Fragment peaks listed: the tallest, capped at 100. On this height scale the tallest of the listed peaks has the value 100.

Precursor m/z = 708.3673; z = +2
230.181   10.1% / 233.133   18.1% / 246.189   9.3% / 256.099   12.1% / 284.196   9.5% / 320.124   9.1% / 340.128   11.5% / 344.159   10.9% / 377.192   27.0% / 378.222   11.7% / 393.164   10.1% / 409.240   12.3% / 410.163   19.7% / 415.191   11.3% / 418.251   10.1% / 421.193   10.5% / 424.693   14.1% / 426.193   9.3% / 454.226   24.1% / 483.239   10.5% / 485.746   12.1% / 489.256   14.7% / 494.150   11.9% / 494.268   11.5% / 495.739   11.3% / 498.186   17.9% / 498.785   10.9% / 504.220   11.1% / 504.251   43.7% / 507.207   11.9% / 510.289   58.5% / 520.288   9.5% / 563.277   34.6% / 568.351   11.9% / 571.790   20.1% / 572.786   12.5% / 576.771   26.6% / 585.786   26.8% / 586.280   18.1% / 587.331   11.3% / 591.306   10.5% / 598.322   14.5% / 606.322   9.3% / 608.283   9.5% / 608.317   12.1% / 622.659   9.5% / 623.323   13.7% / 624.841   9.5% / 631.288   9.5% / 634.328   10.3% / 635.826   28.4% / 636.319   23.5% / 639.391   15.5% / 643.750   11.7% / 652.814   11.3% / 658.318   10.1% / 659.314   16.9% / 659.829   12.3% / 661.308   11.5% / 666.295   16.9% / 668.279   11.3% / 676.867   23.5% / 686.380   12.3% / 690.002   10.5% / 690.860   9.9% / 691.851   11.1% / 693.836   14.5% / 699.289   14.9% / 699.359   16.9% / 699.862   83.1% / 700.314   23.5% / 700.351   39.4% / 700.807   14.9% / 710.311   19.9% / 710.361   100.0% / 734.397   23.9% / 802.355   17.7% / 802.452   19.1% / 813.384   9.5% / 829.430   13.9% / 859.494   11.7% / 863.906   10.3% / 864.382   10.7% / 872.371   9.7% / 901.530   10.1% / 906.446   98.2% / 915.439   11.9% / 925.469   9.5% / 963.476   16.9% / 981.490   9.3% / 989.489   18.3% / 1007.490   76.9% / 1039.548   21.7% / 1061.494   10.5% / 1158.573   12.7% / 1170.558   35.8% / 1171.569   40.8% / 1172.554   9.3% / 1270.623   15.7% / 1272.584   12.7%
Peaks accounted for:
409.240: y3
510.289: y4
1039.548: y9
598.322: y10^2
377.192: b3
587.331: b5
734.397: b6
906.446: b8
1007.490: b9
504.251: b9^2
1170.558: b10
585.786: b10^2
608.283: y5-NH3
925.469: y8-NH3
989.489: b9-H2O
495.739: b9-NH3^2
576.771: b10-H2O^2
699.359: precursor-H2O^2
699.862: precursor-NH3^2
320.124: int. FGD
1171.569: b10 isotope
Proposed sequence: YGRPIFGDTYVK
Match probability: 0.99
PTMs: none; Intensity explained: 36%; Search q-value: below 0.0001; Residues the ladder does not order: Y1-G2, P4-I5, G7-D8, V11-K12

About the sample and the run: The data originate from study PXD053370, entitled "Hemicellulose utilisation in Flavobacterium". Sample species: Flavobacterium sp. F52. Recorded for this sample: strain: DSM2064 (UW101); material: whole cells; medium: minimal A medium with xyloglucan. The peptides result from digestion with trypsin. What were the spectra measured on? Orbitrap Fusion.